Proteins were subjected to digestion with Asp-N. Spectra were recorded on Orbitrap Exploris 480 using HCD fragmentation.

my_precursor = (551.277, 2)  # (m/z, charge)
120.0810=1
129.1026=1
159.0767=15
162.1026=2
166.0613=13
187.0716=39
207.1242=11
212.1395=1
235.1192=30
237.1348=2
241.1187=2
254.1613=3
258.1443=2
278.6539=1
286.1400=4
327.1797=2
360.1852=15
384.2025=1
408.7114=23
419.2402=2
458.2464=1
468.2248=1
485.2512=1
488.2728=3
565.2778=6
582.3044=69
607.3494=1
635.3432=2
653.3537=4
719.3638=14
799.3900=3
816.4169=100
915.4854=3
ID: DAVPHPRFY, 99%
Bonds covered: 5 of 8
Cleavage: one end was not made by the enzyme
Order not shown by the fragments: D1-A2, R7-Y9
Labelled peaks: [(816.4169, "y(6)"), (582.3044, "y(4)"), (187.0716, "b(2)"), (235.1192, "internal PH"), (408.7114, "y(6)²⁺"), (360.1852, "y(5)²⁺"), (159.0767, "a(2)"), (719.3638, "y(5)"), (207.1242, "internal PH-CO"), (565.2778, "y(4)-NH3"), (286.1400, "b(3)"), (799.3900, "y(6)-NH3"), (488.2728, "internal PHPR"), (254.1613, "internal PR"), (915.4854, "y(7)"), (258.1443, "a(3)"), (635.3432, "internal PHPRF"), (485.2512, "y(3)"), (458.2464, "y(7)²⁺"), (468.2248, "y(3)-NH3"), (120.0810, "Imm-F")]